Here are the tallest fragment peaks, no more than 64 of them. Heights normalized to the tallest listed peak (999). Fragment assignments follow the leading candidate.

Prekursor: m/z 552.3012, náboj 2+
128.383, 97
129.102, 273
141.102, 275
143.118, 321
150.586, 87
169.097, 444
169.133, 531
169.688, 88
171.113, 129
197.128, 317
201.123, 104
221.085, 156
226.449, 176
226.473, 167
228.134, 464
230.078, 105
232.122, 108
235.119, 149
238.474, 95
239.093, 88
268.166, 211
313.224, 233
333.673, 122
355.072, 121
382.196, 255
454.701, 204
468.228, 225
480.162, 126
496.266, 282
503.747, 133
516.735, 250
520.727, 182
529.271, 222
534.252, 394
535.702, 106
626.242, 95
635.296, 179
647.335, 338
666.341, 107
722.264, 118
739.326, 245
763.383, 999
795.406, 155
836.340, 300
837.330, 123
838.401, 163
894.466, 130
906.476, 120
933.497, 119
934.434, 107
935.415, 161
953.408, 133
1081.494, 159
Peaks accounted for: y4 = 529.271, y5 = 666.341, y5++ = 333.673, y6 = 763.383, y6++ = 382.196, y8 = 933.497, b2 = 171.113, b3 = 228.134, a2 = 143.118, int GIP = 268.166
Assignment: AVGIPHPEQR
Estimated probability: 98%
PTMs: none
Chemical formula: C48H78N16O14
Matched intensity: 27%
Bonds covered: 5 of 9
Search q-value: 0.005
Observed mass: 1102.588 Da
Residues the ladder does not order: A1-V2, P7-R10

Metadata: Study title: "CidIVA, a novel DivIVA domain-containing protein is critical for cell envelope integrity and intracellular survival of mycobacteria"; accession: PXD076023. Experimental condition: organism: Mycobacterium smegmatis; material: cell lysate immunoprecipitate; treatment: anti-FLAG pull-down; time: 12 h growth. The proteins underwent trypsin digestion. The instrument was orbitrap, and the fragmentation method was HCD.